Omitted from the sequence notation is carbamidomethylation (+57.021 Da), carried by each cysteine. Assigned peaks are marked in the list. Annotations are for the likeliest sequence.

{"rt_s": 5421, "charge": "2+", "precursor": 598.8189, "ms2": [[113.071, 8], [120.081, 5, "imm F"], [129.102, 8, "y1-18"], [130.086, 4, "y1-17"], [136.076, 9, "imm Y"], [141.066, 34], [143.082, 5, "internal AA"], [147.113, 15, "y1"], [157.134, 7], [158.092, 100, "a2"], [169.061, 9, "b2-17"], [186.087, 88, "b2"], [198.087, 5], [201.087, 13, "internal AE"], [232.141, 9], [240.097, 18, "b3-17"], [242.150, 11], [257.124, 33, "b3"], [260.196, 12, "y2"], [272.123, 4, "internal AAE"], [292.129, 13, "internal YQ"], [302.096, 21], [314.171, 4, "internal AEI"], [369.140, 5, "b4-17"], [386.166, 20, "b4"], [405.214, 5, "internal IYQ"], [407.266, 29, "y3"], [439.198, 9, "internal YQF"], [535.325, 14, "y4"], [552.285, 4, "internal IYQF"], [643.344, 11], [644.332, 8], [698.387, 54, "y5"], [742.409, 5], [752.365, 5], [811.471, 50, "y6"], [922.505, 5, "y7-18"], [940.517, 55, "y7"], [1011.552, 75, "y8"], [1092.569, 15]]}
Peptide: NAAEIYQFLK - very high
Formula: C56H85N13O16; Calculated monoisotopic mass: 1195.6237 Da; Mass error: -0.4 ppm; Bonds covered: 8 of 9; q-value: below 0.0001; Protein match: Cystathionine gamma-synthase (BSQ49_06490, A0A3S6QPD6); Organism: Liquorilactobacillus hordei; Residues the ladder does not order: N1-A2

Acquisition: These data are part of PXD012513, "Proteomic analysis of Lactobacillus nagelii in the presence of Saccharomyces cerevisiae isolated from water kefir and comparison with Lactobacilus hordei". Conditions of this sample: organism: Liquorilactobacillus hordei; strain: TMW 1.1822; material: whole culture cells; treatment: none (single culture); time: 10 hour; medium: water kefir medium. Peptides were generated by digestion with trypsin. These are HCD spectra acquired on Q Exactive HF.